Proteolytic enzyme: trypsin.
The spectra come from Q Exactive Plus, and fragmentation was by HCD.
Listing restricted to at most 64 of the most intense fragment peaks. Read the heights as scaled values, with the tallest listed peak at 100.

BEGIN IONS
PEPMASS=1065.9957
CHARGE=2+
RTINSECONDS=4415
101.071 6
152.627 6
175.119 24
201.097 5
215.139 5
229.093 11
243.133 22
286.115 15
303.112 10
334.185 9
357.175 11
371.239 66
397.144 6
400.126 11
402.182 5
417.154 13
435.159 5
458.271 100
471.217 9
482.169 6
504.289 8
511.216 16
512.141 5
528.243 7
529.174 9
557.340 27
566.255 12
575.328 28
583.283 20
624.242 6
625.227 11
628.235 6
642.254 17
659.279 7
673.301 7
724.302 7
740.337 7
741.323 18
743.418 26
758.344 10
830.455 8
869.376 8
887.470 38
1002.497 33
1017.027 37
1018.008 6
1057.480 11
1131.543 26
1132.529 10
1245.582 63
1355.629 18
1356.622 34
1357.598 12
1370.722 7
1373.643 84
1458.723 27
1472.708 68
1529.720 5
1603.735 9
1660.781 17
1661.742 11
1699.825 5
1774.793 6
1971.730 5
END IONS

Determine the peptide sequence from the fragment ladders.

The neutral mass calculated from the precursor m/z 1065.9957 and charge 2+ is 2129.977 Da.

y-ion series, C-terminus onward, starting at 19.018 (water plus a proton):
y1 175.119: +156.101 = R
y3 371.239: +196.120 = a mass that would fit P + V
y4 458.271: +87.032 = S
y5 557.340: +99.069 = V
y6 743.418: +186.078 = W
y7 830.455: +87.037 = S
y8 887.470: +57.015 = G
y9 1002.497: +115.027 = D
y10 1131.543: +129.046 = E
y11 1245.582: +114.039 = N
y12 1373.643: +128.061 = Q
y13 1472.708: +99.065 = V
y14 1603.735: +131.027 = M
Between the last y ion and the whole peptide (MH+): 527.25 = an unassigned stretch

b series | from N-terminus | start H+ (1.007):
b2 243.133: +242.126 = a mass that would fit E + L/I, or K + N
b3 357.175: +114.042 = N
b4 471.217: +114.042 = N
b5 528.243: +57.026 = G
b6 659.279: +131.036 = M
b7 758.344: +99.065 = V

Result: [242.126]NNGMVQNEDGSWVS[196.120]R, incomplete where a mass is shown.

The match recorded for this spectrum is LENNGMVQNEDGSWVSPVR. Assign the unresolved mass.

- LE: calculated 242.127, observed 242.126
- PV: calculated 196.121, observed 196.120
The peptide's calculated mass is 2129.980 Da.

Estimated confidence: 99%
Explained peaks: imm. Q = 101.071 | y1 = 175.119 | internal-NN-CO = 201.097 | a2 = 215.139 | internal-NN = 229.093 | b2 = 243.133 | internal-NNG = 286.115 | internal-NGM = 303.112 | b3 = 357.175 | y3 = 371.239 | internal-NGMV = 402.182 | internal-NNGM = 417.154 | y4 = 458.271 | b4 = 471.217 | b5-NH3 = 511.216 | b5 = 528.243 | y5 = 557.340 | b6-NH3 = 642.254 | b6 = 659.279 | b7-H2O = 740.337 | b7-NH3 = 741.323 | y6 = 743.418 | b7 = 758.344 | y7 = 830.455 | b8-NH3 = 869.376 | y8 = 887.470 | y9 = 1002.497 | precursor-NH3++ = 1057.480 | y10 = 1131.543 | y11 = 1245.582 | y12-H2O = 1355.629 | y12-NH3 = 1356.622 | y12 = 1373.643 | y13 = 1472.708 | y14 = 1603.735 | y15 = 1660.781